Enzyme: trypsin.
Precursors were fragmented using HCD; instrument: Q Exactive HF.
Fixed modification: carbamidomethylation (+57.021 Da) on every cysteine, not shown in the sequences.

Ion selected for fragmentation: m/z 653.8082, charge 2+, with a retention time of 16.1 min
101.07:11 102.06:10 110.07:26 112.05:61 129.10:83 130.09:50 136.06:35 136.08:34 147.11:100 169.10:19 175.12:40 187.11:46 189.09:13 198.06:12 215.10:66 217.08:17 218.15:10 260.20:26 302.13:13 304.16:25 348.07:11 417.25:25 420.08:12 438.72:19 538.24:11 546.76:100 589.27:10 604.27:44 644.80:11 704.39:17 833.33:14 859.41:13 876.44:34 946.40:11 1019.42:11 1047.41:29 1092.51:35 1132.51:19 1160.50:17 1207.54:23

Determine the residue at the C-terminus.
That is lysine (K).

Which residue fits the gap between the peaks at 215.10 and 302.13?
The separation is 87.03, consistent with serine (S) at residue mass 87.03.

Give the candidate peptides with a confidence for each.
  VDSEGDRCQLK - 0.99

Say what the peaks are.
| m/z | ion |
|---|---|
| 101.07 | imm Q |
| 102.06 | imm E |
| 129.10 | y1-18 |
| 130.09 | y1-17 |
| 147.11 | y1 |
| 187.11 | a2 |
| 189.09 | int. SE-28 |
| 215.10 | b2 |
| 217.08 | int. SE |
| 260.20 | y2 |
| 302.13 | b3 |
| 438.72 | y7^2+ |
| 538.24 | y9-17^2+ |
| 546.76 | y9^2+ |
| 604.27 | y10^2+ |
| 644.80 | precursor-18^2+ |
| 704.39 | y5 |
| 859.41 | y7-17 |
| 876.44 | y7 |
| 1019.42 | a9 |
| 1047.41 | b9 |
| 1092.51 | y9 |
| 1132.51 | a10 |
| 1160.50 | b10 |
| 1207.54 | y10 |

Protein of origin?
Proteasome subunit pbs-5 (pbs-5, Q9XUV0, Caenorhabditis elegans), residues 185 to 195.

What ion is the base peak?
The ion y9^2+ gives the peak at m/z 546.76; it corresponds to the last 9 residues (SEGDRCQLK), charge 2+.

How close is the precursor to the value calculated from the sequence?
A theoretical m/z of 653.8064 puts the error at +2.7 ppm.

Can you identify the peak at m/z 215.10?
The peak at m/z 215.10 comes from b2, that is, the first 2 residues (VD), charge 1+.